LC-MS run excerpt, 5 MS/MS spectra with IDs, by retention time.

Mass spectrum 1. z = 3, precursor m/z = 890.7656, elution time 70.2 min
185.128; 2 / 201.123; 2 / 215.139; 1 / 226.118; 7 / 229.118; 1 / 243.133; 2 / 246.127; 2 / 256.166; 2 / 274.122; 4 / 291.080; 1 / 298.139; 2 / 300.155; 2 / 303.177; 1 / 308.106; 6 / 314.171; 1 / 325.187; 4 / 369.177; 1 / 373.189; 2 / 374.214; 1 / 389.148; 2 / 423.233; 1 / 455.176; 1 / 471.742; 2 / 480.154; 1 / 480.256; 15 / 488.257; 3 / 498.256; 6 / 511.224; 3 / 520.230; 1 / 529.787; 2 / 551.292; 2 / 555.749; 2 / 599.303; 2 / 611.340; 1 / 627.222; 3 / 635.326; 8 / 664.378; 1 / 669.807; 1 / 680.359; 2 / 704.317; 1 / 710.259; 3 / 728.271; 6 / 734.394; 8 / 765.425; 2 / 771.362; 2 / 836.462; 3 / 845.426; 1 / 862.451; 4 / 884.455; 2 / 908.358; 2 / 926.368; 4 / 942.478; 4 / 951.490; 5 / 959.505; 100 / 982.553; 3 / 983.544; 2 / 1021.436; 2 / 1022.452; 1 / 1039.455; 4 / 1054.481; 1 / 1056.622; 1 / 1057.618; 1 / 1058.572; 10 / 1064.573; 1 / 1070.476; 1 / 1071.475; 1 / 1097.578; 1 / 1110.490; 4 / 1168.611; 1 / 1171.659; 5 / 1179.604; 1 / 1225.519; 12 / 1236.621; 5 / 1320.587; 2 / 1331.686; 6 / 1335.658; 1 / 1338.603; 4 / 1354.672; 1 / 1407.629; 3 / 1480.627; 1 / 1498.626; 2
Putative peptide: FC(cam)FGDTPTLADIC(cam)LVPQVFNAQR with an M+1 precursor
P(correct): 0.99
Other possibilities: none close
Modified residues: carbamidomethylation on C2 and carbamidomethylation on C13
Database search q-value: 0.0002
Source protein: Maleylacetoacetate isomerase (maiA, Q0KEQ8)
Taxon: Cupriavidus necator
Matched peaks:
185.128  LA internal
201.123  DI-CO internal
215.139  TL internal
226.118  PQ internal
229.118  DI internal
246.127  IC(cam)-CO internal
274.122  IC(cam) internal
300.155  TPT internal
303.177  y(2)+
308.106  b(2)+
325.187  VPQ internal
373.189  C(cam)LV internal
374.214  y(3)+
389.148  DIC(cam) internal
455.176  b(3)+
471.742  y(8)-NH3++
480.154  C(cam)FGD internal
480.256  y(8)++
488.257  y(4)+
498.256  PTLAD internal
529.787  y(9)++
611.340  PTLADI internal
627.222  b(5)+
635.326  y(5)+
710.259  b(6)-H2O+
728.271  b(6)+
734.394  y(6)+
845.426  y(7)-NH3+
862.451  y(7)+
908.358  b(8)-H2O+
926.368  b(8)+
942.478  y(8)-NH3+
959.505  y(8)+
1021.436  b(9)-H2O+
1039.455  b(9)+
1058.572  y(9)+
1110.490  b(10)+
1171.659  y(10)+
1225.519  b(11)+
1320.587  b(12)-H2O+
1331.686  y(11)+
1338.603  b(12)+
1480.627  b(13)-H2O+
1498.626  b(13)+

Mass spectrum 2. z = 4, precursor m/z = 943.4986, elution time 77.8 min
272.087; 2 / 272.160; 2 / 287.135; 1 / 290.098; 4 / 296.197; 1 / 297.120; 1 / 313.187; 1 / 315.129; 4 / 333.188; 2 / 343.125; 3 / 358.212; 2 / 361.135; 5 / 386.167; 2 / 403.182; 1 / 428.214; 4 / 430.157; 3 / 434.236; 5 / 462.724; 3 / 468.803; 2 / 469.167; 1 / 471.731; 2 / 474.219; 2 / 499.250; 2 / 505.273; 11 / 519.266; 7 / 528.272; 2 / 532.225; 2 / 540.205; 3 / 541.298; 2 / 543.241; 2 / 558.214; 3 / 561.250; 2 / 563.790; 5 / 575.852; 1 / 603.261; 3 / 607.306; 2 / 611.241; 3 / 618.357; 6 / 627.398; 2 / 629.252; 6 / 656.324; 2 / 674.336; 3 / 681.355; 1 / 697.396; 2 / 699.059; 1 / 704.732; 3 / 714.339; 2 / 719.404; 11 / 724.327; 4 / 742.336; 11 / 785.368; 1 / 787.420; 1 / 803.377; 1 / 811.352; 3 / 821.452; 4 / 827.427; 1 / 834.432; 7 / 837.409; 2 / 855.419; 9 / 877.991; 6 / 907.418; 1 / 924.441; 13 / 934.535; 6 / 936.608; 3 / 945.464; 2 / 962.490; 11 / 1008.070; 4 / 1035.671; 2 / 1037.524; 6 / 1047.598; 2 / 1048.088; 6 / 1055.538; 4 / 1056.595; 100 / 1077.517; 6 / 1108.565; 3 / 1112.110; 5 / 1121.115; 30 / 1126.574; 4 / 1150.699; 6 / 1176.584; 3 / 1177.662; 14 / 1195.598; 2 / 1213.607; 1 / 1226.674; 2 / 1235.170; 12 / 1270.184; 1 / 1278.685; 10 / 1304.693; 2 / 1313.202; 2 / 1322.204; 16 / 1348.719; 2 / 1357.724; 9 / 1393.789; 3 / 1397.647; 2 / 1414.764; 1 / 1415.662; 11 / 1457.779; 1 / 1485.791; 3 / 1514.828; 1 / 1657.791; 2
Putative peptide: GN(deam)AADGAAILSIASSDIEPFLIRPLVVDQDTLATSAR with an M+2 precursor
P(correct): 0.90
Other possibilities: none close
Modified residues: deamidation on N2
Source protein: LysM peptidoglycan-binding domain-containing protein (H16_A3701, Q0K5G4)
Taxon: Cupriavidus necator
Matched peaks:
272.087  SSD-H2O internal
272.160  SIA internal
287.135  a(4)+
290.098  SSD internal
297.120  b(4)-H2O+
313.187  GAAI internal
315.129  b(4)+
333.188  y(3)+
358.212  PFL internal
361.135  ASSD internal
403.182  SSDI internal
430.157  b(5)+
434.236  y(4)+
469.167  b(6)-H2O+
505.273  y(5)+
540.205  b(7)-H2O+
558.214  b(7)+
611.241  b(8)-H2O+
618.357  y(6)+
627.398  PFLIR internal
629.252  b(8)+
704.732  y(19)+++
714.339  a(9)+
719.404  y(7)+
724.327  b(9)-H2O+
742.336  b(9)+
821.452  y(15)++
827.427  a(10)+
834.432  y(8)+
837.409  b(10)-H2O+
855.419  b(10)+
877.991  y(16)++
924.441  b(11)-H2O+
934.535  y(17)++
945.464  y(9)-NH3+
962.490  y(9)+
1008.070  y(18)++
1037.524  b(12)-H2O+
1048.088  y(19)-NH3++
1055.538  b(12)+
1056.595  y(19)++
1077.517  y(10)+
1108.565  b(13)-H2O+
1112.110  y(20)-H2O++
1121.115  y(20)++
1126.574  b(13)+
1176.584  y(11)+
1177.662  y(21)++
1195.598  b(14)-H2O+
1213.607  b(14)+
1235.170  y(22)++
1270.184  y(23)-NH3++
1278.685  y(23)++
1313.202  y(24)-H2O++
1322.204  y(24)++
1348.719  y(25)-H2O++
1357.724  y(25)++
1397.647  b(16)-H2O+
1415.662  b(16)+
1457.779  y(27)++
1485.791  y(14)+
1657.791  b(18)+

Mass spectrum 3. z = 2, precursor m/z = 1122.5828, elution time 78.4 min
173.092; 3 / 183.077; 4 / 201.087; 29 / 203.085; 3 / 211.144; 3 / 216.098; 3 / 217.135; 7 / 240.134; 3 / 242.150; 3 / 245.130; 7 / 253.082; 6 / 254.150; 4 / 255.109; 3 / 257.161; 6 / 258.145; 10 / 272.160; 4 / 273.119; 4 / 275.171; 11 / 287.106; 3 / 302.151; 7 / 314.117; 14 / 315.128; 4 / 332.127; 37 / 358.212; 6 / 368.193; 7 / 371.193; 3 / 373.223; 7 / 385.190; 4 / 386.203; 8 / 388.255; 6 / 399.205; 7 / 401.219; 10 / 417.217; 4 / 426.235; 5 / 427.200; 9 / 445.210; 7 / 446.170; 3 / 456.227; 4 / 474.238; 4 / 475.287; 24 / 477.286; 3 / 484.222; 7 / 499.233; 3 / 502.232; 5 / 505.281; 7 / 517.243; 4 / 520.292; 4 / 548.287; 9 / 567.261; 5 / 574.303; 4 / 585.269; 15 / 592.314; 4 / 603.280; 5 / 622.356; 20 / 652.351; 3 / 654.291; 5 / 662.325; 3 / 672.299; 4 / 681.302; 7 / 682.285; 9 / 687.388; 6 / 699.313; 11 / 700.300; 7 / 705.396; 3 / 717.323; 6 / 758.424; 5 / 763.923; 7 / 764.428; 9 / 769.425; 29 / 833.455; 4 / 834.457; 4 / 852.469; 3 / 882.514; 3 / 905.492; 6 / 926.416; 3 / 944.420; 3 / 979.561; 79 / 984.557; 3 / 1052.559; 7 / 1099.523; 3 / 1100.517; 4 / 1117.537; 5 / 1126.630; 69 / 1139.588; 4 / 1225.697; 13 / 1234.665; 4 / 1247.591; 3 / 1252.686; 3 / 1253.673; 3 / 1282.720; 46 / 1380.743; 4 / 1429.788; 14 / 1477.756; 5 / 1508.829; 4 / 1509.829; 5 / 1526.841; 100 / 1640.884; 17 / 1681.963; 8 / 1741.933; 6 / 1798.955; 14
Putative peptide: EAMLGTNPFGVFPIFFSIQK with an M+1 precursor
P(correct): 0.99
Other possibilities: none close
Modified residues: none
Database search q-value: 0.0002
Matched peaks:
173.092  a(2)+
183.077  b(2)-H2O+
201.087  b(2)+
203.085  AM internal
211.144  PI internal
216.098  TN internal
217.135  ML-CO internal
242.150  IQ internal
245.130  ML internal
254.150  LGT-H2O internal
255.109  GTN-H2O internal
257.161  y(2)-H2O+
258.145  y(2)-NH3+
272.160  LGT internal
273.119  GTN internal
275.171  y(2)+
302.151  MLG internal
314.117  b(3)-H2O+
332.127  b(3)+
358.212  FPI internal
386.203  LGTN internal
388.255  y(3)+
401.219  PFGV internal
417.217  a(4)+
427.200  b(4)-H2O+
445.210  b(4)+
474.238  a(5)+
475.287  y(4)+
484.222  b(5)-H2O+
502.232  b(5)+
505.281  FPIF internal
548.287  PFGVF internal
585.269  b(6)-H2O+
592.314  PIFFS internal
603.280  b(6)+
622.356  y(5)+
699.313  b(7)-H2O+
700.300  b(7)-NH3+
705.396  PIFFSI internal
717.323  b(7)+
763.923  y(13)++
764.428  y(13)++ iso1
769.425  y(6)+
882.514  y(7)+
944.420  b(9)-NH3+
979.561  y(8)+
1099.523  b(11)-H2O+
1100.517  b(11)-NH3+
1117.537  b(11)+
1126.630  y(9)+
1225.697  y(10)+
1282.720  y(11)+
1429.788  y(12)+
1508.829  y(13)-H2O+
1509.829  y(13)-H2O+ iso1
1526.841  y(13)+
1640.884  y(14)+
1741.933  y(15)+
1798.955  y(16)+

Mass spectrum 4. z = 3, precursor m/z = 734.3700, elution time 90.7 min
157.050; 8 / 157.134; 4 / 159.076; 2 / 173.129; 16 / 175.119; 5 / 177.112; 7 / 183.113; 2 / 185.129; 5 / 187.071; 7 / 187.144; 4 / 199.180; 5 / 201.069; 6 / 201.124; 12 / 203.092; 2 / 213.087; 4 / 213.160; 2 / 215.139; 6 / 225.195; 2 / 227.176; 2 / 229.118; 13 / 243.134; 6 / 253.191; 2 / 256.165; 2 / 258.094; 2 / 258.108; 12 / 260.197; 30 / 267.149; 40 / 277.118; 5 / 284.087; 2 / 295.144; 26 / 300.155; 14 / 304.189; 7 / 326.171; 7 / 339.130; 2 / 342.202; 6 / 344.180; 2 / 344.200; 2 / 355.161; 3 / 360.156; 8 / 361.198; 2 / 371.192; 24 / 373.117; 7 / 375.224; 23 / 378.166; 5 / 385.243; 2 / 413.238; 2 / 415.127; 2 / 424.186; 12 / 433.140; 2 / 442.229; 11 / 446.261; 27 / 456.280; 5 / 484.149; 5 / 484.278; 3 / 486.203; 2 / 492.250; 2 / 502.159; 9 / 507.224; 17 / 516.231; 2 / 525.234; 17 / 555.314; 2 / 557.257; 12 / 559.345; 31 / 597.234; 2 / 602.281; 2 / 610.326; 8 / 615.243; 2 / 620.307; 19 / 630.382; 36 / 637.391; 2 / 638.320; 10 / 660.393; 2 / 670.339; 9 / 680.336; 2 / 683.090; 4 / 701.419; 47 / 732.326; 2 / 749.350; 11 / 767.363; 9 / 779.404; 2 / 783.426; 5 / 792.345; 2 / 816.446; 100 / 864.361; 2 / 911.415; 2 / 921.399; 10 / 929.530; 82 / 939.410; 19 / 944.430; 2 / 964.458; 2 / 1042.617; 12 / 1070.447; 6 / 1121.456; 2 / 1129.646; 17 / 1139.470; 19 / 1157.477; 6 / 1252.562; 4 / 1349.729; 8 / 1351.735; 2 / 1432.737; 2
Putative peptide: FFETIEN(deam)GMSILDAALADLK with an M+2 precursor
P(correct): 0.90
Other possibilities: none close
Modified residues: deamidation on N7
Source protein: Alanine--tRNA ligase (alaS, Q0K823)
Taxon: Cupriavidus necator
Matched peaks:
157.134  AL-CO internal
159.076  DA-CO internal
173.129  SI-CO internal
183.113  SI-H2O internal
185.129  AL internal
187.071  DA internal
187.144  TI-CO internal
199.180  IL-CO internal
201.124  SI internal
215.139  TI internal
227.176  IL internal
229.118  LD internal
243.134  IE internal
256.165  AAL internal
258.108  DAA internal
260.197  y(2)+
267.149  a(2)+
277.118  FE internal
295.144  b(2)+
300.155  LDA internal
326.171  ETI-H2O internal
342.202  ILD internal
344.180  ETI internal
360.156  FET-H2O internal
371.192  LDAA internal
375.224  y(3)+
378.166  FET internal
413.238  ILDA internal
424.186  b(3)+
433.140  EN(deam)GM internal
446.261  y(4)+
507.224  b(4)-H2O+
525.234  b(4)+
559.345  y(5)+
610.326  a(5)+
620.307  b(5)-H2O+
630.382  y(6)+
638.320  b(5)+
701.419  y(7)+
749.350  b(6)-H2O+
767.363  b(6)+
816.446  y(8)+
911.415  a(8)+
921.399  b(8)-H2O+
929.530  y(9)+
939.410  b(8)+
1042.617  y(10)+
1070.447  b(9)+
1129.646  y(11)+
1139.470  b(10)-H2O+
1157.477  b(10)+
1252.562  b(11)-H2O+
1432.737  y(14)+

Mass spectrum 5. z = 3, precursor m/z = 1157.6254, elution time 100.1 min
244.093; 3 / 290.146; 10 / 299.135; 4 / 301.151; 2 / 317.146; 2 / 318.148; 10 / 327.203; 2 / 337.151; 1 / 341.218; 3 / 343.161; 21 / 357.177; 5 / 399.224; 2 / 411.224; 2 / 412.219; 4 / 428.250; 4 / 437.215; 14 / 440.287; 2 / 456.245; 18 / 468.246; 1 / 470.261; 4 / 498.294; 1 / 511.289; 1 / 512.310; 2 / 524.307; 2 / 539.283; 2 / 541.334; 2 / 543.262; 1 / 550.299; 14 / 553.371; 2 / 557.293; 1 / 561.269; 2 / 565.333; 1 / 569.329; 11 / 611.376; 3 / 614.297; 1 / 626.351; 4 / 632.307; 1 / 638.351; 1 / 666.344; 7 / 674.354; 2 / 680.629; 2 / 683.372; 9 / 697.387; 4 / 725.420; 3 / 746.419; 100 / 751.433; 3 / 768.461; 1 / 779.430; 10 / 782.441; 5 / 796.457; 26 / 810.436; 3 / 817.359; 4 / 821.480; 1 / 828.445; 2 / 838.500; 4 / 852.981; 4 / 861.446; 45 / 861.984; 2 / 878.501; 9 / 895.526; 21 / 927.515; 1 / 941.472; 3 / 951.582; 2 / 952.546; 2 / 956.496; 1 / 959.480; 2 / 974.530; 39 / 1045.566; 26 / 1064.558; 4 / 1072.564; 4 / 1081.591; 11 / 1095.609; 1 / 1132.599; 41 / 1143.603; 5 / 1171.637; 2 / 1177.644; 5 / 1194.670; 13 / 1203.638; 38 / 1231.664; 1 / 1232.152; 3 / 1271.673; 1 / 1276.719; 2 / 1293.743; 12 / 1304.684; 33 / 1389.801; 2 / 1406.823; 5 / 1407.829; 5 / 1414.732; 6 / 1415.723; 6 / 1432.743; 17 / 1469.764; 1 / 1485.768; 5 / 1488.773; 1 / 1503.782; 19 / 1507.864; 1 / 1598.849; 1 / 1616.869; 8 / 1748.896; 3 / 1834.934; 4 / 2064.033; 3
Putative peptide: VDQIINLVGELVITQSMLAQTASALDPVLFDR with an M+1 precursor
P(correct): 0.99
Other possibilities: none close
Modified residues: none
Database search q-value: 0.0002
Source protein: Chemotaxis protein CheA (cheA1, Q0K4N4)
Taxon: Cupriavidus necator
Matched peaks:
244.093  DQ internal
290.146  y(2)+
299.135  TQS-H2O internal
301.151  AQT internal
317.146  TQS internal
327.203  NLV internal
341.218  IIN internal
343.161  b(3)+
357.177  DQI internal
399.224  LVGE internal
428.250  a(4)+
437.215  y(3)+
440.287  INLV internal
456.245  b(4)+
470.261  DQII internal
541.334  a(5)+
550.299  y(4)+
569.329  b(5)+
666.344  b(6)-NH3+
683.372  b(6)+
746.419  y(6)+
768.461  a(7)+
779.430  b(7)-NH3+
796.457  b(7)+
861.446  y(7)+
878.501  b(8)-NH3+
895.526  b(8)+
952.546  b(9)+
974.530  y(8)+
1045.566  y(9)+
1064.558  b(10)-NH3+
1081.591  b(10)+
1132.599  y(10)+
1177.644  b(11)-NH3+
1194.670  b(11)+
1203.638  y(11)+
1276.719  b(12)-NH3+
1293.743  b(12)+
1304.684  y(12)+
1389.801  b(13)-NH3+
1406.823  b(13)+
1407.829  b(13)+ iso1
1414.732  y(13)-H2O+
1415.723  y(13)-NH3+
1432.743  y(13)+
1485.768  y(14)-H2O+
1503.782  y(14)+
1507.864  b(14)+
1598.849  y(15)-H2O+
1616.869  y(15)+
1834.934  y(17)+
2064.033  y(19)+

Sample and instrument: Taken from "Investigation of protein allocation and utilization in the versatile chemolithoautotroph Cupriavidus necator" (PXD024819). The sample was taken from Cupriavidus necator H16. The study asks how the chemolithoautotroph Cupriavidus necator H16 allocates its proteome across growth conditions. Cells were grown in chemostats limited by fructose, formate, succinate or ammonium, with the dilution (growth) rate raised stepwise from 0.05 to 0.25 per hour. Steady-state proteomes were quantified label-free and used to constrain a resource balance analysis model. Experimental condition: strain: H16 (DSM 428); genome: GCA_000009285.2; material: whole cells; setting: chemostat steady state; medium: minimal medium, ammonium limitation (fructose carbon source); dilution rate: 0.20 per hour. Proteins were subjected to digestion with trypsin. Instrument used: Q Exactive HF. Fragmentation used: HCD.